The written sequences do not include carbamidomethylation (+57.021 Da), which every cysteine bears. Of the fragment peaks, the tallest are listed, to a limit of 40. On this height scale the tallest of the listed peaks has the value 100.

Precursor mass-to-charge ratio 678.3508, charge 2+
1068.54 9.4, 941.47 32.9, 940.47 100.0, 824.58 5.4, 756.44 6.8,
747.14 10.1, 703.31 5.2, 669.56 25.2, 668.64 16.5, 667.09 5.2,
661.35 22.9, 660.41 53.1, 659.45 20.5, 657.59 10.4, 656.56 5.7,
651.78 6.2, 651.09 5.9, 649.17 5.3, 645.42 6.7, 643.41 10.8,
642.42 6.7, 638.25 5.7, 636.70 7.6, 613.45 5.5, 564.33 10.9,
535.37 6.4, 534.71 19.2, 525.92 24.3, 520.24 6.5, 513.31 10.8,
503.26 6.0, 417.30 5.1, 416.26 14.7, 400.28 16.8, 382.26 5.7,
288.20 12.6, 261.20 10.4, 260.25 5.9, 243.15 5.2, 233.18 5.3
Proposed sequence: TWQPSPSVQTPK
How sure: 90%
Chemical formula: C61H94N16O19; Calculated monoisotopic mass: 1354.6881 Da; Mass error: -0.8 ppm; Share of listed intensity explained: 52%; Bonds covered: 4 of 11; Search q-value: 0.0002; Residues whose order the peaks leave open: T1-W2, S5-P6, S7-K12
Fragment assignments:
* 260.25 = a2
* 288.20 = b2
* 416.26 = b3
* 417.30 = b3 M+1
* 513.31 = b4
* 525.92 = y10-H2O++
* 534.71 = y10++
* 642.42 = y6-NH3
* 659.45 = y6
* 669.56 = precursor-H2O++
* 940.47 = y9
* 941.47 = y9 M+1
* 1068.54 = y10

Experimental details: The analysed material came from Magallana gigas. Conditions of this sample: material: gill mitochondria; extract: phosphoprotein-enriched mitochondrial proteins. Proteolytic enzyme: trypsin. MS2 resolution: low (0.5 m/z tolerance).